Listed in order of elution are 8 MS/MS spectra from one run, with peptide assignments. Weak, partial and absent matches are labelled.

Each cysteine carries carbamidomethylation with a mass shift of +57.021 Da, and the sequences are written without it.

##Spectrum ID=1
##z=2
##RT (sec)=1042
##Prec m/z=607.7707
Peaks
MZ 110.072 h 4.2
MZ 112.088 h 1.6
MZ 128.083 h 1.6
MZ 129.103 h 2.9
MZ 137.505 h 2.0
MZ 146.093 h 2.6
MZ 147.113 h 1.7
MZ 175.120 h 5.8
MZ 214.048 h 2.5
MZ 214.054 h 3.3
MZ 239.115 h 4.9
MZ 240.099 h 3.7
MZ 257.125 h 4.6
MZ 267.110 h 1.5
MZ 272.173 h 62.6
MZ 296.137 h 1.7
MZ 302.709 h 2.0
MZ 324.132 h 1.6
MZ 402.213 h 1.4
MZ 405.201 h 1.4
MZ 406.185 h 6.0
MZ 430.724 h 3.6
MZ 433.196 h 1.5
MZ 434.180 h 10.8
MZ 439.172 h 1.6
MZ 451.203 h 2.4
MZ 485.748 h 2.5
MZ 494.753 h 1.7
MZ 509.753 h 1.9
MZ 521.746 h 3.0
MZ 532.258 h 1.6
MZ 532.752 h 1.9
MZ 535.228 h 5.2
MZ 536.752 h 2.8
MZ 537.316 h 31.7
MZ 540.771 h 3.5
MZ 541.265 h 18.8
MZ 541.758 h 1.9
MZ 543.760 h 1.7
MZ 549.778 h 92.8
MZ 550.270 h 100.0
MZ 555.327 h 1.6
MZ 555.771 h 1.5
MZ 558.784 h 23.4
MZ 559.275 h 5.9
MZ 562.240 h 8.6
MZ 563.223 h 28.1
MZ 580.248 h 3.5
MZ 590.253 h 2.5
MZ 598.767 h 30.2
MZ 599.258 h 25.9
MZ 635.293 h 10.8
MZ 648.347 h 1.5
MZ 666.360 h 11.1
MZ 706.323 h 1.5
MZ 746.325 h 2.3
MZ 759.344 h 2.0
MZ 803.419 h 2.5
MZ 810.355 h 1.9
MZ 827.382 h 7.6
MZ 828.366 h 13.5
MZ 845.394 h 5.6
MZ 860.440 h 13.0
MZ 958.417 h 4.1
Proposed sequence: QQGHEPVS[+79.9663]PR
Certainty: very high
Peak labels:
- y2, 272.17
- y5-H3PO4, 537.32
- p-H2O(2+), 598.77
- b5-NH3, 563.22
- p-NH3(2+), 599.26
- p-H3PO4(2+), 558.78
- y8-H3PO4, 860.44
- y6-H3PO4, 666.36
- y5, 635.29
- b4-NH3, 434.18
- b5-H2O, 562.24
- y1, 175.12
- b8-H3PO4, 845.39
- y9-NH3(2+), 535.23
- b2-H2O, 239.12
- b2, 257.13
- imm(H), 110.07
- y8, 958.42
- b2-NH3, 240.10
- y8-H3PO4(2+), 430.72
- b5, 580.25
- y7-H3PO4, 803.42
- b4, 451.20
- y6-H2O, 746.33
- b7-NH3, 759.34
- b3-H2O, 296.14
- y9-H3PO4(2+), 494.75
- internal GHE, 324.13
- y3, 439.17
- imm(R-NH3), 112.09
- b4-H2O, 433.20
- internal HE, 267.11
- y7-H3PO4(2+), 402.21

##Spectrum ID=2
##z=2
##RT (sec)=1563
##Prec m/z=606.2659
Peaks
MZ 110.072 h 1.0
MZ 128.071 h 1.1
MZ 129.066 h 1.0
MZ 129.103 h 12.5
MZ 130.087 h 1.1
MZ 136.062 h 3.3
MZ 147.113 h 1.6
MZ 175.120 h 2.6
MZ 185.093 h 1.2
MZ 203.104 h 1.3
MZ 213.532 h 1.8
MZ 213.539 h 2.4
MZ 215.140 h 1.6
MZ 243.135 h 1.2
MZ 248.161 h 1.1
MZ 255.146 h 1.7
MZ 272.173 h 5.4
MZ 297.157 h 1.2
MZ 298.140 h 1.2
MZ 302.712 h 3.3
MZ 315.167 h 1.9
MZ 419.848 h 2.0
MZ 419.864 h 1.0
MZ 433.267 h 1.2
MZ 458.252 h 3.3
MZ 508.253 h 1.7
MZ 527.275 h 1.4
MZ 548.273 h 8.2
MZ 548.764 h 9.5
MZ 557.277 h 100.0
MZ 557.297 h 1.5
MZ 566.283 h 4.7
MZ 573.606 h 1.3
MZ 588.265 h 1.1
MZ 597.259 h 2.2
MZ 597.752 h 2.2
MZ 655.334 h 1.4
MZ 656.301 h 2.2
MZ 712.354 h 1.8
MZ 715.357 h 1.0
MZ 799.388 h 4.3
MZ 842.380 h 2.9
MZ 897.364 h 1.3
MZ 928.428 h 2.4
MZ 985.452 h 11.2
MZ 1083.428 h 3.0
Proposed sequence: KGESGQS[+79.9663]WPR
Certainty: very high
Peak labels:
- p-H3PO4(2+), 557.28
- y9-H3PO4, 985.45
- y2, 272.17
- y7-H3PO4, 799.39
- y3, 458.25
- y9, 1083.43
- b8-H3PO4, 842.38
- y1, 175.12
- y8-H3PO4, 928.43
- b7-H3PO4, 656.30
- p-H2O(2+), 597.26
- p-NH3(2+), 597.75
- b3, 315.17
- y6-H3PO4, 712.35
- y2-NH3, 255.15
- y4-H3PO4, 527.28
- y5-H3PO4, 655.33
- y7, 897.36
- b3-H2O, 297.16
- b3-NH3, 298.14

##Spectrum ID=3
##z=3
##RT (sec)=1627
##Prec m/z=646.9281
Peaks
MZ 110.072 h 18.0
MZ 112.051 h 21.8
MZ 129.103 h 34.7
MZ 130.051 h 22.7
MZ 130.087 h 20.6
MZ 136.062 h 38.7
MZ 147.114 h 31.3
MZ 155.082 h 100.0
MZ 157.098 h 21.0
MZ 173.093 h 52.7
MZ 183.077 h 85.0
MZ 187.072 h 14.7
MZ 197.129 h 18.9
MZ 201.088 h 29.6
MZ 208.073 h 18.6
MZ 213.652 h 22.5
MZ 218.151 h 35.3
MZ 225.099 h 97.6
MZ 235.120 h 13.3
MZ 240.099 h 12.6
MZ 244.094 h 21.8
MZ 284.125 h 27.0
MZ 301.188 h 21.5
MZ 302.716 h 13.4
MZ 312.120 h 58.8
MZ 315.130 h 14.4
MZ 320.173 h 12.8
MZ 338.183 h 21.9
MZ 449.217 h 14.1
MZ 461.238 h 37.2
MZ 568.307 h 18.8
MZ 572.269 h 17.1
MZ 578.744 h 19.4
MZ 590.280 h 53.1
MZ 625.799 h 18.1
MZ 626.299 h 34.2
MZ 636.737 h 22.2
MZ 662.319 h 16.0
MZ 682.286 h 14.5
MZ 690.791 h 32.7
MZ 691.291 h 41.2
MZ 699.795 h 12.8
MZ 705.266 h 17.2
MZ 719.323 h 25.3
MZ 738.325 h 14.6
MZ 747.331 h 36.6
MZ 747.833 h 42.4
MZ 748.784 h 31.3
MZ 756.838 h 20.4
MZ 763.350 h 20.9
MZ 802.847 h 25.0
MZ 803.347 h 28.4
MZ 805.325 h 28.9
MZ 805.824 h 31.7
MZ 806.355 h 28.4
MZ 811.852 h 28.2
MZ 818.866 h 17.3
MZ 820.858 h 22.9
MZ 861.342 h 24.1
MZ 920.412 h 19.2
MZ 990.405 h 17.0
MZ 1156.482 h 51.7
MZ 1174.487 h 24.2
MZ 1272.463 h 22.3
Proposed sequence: EAELSHPSS[+79.9663]DSEENEAK
Certainty: moderate
Other candidates: EAELSHPS[+79.9663]SDSEENEAK (very low)
These differ only in where the modification sits.
Peak labels (first sequence):
- internal SH, 225.10
- b2-H2O, 183.08
- b3-H2O, 312.12
- y5, 590.28
- a2, 173.09
- b13-H3PO4(2+) iso1, 691.29
- y4, 461.24
- y2, 218.15
- y1-H2O, 129.10
- b13-H3PO4(2+), 690.79
- y14(2+) iso1, 805.82
- y1, 147.11
- y13(2+), 748.78
- b2, 201.09
- y14(2+), 805.33
- y7, 806.36
- y6, 719.32
- y11-H3PO4, 1174.49
- y15-NH3(2+), 861.34
- y15-H3PO4(2+), 820.86
- y11, 1272.46
- y11(2+), 636.74
- internal LSH, 338.18
- internal EN, 244.09
- y1-NH3, 130.09
- b9-H3PO4, 920.41
- imm(H), 110.07
- y12(2+), 705.27
- y5-H2O, 572.27
- y9-H3PO4, 990.41
- internal NEA, 315.13
- internal HP, 235.12
- y13-H3PO4(2+), 699.80
- internal LSH-H2O, 320.17

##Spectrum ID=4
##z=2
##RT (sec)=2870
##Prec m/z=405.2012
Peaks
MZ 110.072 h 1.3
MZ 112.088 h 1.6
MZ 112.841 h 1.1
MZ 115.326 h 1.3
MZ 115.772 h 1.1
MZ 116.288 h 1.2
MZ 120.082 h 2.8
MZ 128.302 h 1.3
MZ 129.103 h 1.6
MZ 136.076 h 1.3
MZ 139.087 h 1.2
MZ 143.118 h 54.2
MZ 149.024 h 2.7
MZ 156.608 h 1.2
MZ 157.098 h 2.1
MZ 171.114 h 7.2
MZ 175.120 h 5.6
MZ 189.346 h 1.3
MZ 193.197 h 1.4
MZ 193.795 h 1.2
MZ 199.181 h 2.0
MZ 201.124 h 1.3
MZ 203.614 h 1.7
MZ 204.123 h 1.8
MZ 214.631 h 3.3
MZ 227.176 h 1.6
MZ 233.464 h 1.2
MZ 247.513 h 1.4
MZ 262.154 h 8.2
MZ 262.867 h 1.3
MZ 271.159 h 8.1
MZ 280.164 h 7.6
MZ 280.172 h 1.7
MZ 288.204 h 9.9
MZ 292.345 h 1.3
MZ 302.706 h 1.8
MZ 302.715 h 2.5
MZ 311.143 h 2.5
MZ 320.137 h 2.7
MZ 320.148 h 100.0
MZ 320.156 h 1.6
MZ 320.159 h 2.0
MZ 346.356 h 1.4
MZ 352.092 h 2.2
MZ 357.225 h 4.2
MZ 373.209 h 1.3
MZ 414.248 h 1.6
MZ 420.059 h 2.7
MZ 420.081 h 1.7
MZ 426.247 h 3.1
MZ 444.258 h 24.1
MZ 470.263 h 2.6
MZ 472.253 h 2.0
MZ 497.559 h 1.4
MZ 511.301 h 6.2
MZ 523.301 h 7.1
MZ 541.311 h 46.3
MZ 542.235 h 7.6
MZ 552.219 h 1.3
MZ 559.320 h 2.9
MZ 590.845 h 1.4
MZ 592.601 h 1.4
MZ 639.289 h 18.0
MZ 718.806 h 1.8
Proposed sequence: GIPSS[+79.9663]LR
Certainty: moderate
Other candidates: GIPS[+79.9663]SLR (very low)
These differ only in where the modification sits.
Peak labels (first sequence):
- y5(2+), 320.15
- a2, 143.12
- y5-H3PO4, 541.31
- y4-H3PO4, 444.26
- y5, 639.29
- y2, 288.20
- y5-H3PO4(2+), 271.16
- y4, 542.24
- b2, 171.11
- y1, 175.12
- y3-H3PO4, 357.23
- y5-H2O(2+), 311.14
- internal PSS[+79.9663], 352.09
- imm(R-NH3), 112.09

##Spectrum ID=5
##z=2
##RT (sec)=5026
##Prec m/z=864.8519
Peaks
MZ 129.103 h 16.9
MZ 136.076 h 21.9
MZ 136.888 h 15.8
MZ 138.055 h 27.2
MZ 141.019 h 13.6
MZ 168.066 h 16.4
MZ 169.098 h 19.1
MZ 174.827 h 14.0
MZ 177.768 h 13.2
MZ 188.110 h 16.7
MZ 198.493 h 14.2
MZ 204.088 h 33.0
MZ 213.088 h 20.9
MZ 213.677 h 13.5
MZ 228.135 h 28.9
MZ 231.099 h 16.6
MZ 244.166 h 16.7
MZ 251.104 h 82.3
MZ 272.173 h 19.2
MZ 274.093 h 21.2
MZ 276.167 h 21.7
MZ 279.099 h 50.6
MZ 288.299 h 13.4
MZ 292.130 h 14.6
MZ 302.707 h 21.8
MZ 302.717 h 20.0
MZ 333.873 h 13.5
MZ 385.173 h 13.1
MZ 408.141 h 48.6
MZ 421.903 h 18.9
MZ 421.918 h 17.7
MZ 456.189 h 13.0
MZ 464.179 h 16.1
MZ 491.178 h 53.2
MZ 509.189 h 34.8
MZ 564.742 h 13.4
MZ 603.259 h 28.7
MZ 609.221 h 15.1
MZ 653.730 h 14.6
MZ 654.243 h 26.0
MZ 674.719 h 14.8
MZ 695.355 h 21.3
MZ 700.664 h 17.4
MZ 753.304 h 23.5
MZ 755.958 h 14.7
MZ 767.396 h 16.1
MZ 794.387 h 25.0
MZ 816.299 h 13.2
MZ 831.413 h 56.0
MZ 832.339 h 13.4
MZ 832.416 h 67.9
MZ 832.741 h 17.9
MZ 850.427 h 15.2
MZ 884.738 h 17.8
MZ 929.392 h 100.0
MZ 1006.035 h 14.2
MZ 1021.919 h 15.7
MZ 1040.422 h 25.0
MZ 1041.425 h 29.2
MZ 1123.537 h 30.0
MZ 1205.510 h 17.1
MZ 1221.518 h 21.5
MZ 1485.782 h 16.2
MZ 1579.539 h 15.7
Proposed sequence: DYETYQPFQNS[+79.9663]TR
Certainty: high
Peak labels:
- y7, 929.39
- a2, 251.10
- y7-H3PO4, 831.41
- b4-H2O, 491.18
- b2, 279.10
- b3, 408.14
- b4, 509.19
- y8-NH3 iso1, 1041.43
- b5-H2O, 654.24
- y8-NH3, 1040.42
- imm(Y), 136.08
- y2, 276.17
- y6, 832.34
- y7-H2O(2+), 456.19

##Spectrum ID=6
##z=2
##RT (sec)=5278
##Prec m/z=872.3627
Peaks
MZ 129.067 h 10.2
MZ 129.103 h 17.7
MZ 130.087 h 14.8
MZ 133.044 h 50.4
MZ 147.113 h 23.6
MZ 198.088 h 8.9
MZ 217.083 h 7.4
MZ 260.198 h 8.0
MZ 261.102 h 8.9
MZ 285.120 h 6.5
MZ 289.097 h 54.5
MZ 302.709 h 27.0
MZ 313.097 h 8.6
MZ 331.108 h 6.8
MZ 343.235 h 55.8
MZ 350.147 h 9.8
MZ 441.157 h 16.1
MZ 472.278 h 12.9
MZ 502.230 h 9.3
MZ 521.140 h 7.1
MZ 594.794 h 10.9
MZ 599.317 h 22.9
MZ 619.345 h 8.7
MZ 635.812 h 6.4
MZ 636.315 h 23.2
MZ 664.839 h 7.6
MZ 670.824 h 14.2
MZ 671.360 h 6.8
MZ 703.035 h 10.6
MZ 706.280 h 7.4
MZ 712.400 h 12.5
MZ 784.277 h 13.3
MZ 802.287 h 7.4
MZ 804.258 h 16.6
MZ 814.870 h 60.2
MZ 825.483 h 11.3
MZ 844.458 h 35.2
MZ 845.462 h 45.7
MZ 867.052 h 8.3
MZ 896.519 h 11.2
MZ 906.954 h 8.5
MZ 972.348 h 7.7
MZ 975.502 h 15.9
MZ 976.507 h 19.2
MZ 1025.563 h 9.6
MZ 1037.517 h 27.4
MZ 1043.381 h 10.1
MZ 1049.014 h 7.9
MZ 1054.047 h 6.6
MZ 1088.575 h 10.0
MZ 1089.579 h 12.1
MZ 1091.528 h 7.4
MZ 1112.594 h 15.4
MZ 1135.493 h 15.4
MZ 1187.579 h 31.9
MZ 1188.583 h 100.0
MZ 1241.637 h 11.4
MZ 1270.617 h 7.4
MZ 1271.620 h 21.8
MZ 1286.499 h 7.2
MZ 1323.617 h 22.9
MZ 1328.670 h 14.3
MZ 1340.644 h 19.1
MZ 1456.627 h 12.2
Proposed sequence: GACST[+79.9663]PDMPQFEPVK
Certainty: very high
Peak labels:
- y3, 343.24
- b3, 289.10
- imm(C(cam)), 133.04
- y7, 844.46
- y10, 1187.58
- y1, 147.11
- y8 iso1, 976.51
- y1-H2O, 129.10
- y8, 975.50
- y1-NH3, 130.09
- y4, 472.28
- b2, 129.07
- internal PQFE, 502.23
- a3, 261.10
- y5, 619.35
- b8-H3PO4, 802.29
- y11-H3PO4, 1270.62
- y11-H3PO4(2+), 635.81

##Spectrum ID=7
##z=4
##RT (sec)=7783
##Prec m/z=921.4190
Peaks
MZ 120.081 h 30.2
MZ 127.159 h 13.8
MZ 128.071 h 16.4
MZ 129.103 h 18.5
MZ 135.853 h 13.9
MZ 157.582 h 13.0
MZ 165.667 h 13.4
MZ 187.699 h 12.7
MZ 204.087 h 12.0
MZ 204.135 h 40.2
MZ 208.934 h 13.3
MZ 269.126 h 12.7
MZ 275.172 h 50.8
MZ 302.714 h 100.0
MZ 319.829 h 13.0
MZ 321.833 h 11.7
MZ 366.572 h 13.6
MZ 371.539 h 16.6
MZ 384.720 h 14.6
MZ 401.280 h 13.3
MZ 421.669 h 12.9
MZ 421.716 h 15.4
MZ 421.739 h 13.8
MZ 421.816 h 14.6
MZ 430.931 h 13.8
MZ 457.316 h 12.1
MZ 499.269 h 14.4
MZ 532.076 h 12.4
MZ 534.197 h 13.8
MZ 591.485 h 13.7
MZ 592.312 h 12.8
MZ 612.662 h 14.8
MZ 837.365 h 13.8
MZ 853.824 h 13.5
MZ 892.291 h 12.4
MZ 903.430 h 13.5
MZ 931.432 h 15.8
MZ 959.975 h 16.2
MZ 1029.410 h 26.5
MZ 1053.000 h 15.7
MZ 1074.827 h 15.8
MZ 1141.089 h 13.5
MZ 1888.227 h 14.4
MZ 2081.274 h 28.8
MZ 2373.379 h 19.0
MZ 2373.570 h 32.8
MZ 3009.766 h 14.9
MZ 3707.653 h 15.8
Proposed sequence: EGITGPPADSSKPIGPDDAIDALSSDFTCGS[+79.9663]PTAAGK
Certainty: low
Peak labels:
- y3, 275.17
- y2, 204.14
- imm(F), 120.08
- y10, 1029.41
- y1-H2O, 129.10
- b20(2+), 959.98
- y10-H3PO4, 931.43
- b22(2+), 1053.00
- b19(2+), 903.43

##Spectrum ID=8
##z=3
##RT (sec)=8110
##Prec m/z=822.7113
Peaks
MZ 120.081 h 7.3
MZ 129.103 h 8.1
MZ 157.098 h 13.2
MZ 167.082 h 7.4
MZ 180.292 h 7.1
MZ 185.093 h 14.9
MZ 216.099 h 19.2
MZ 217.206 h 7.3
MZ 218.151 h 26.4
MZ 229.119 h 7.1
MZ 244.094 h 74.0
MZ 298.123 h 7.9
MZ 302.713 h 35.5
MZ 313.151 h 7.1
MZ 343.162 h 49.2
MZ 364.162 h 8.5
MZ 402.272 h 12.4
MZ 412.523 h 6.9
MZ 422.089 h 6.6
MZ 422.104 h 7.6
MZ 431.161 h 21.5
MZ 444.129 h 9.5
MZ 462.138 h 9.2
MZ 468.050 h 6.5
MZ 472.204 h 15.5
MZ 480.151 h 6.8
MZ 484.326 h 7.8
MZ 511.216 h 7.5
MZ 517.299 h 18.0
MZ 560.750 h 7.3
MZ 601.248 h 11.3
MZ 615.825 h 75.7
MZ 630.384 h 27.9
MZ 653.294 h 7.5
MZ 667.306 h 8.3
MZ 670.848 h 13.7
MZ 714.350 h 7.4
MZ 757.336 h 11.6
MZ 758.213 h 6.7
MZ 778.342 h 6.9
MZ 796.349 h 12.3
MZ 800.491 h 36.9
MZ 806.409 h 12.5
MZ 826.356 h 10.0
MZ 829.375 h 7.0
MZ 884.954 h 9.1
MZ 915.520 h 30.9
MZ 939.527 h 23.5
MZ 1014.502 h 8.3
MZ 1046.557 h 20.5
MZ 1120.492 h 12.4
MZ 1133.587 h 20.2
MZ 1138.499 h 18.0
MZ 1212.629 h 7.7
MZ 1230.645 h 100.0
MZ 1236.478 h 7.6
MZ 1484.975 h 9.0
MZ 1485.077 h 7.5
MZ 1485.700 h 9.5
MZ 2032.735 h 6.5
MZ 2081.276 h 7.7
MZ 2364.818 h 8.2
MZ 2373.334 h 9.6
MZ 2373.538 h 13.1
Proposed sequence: NEVEEGVS[+79.9663]PSQPSMDGILDAIAK
Certainty: high
Peak labels:
- y12, 1230.65
- y12(2+), 615.83
- b2, 244.09
- b3, 343.16
- y8, 800.49
- y9, 915.52
- y6, 630.38
- y2, 218.15
- internal PSMD, 431.16
- y10, 1046.56
- y11, 1133.59
- a2, 216.10
- b11-H3PO4, 1138.50
- y5, 517.30
- b4, 472.20
- internal PS, 185.09
- y13-H2O(2+), 670.85
- internal GV, 157.10
- y16-H3PO4(2+), 806.41
- y4, 402.27
- b7, 757.34
- b5, 601.25
- b8-H3PO4, 826.36
- y1-H2O, 129.10
- y12-H2O, 1212.63
- b11, 1236.48
- internal PS-H2O, 167.08
- internal PSQ, 313.15
- internal EV, 229.12
- internal S[+79.9663]PSQ, 480.15

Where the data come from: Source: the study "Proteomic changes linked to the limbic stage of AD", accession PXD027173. Organism(s): Homo sapiens. The digest was prepared with trypsin. The instrument in this experiment was Q Exactive HF; ions were fragmented by HCD.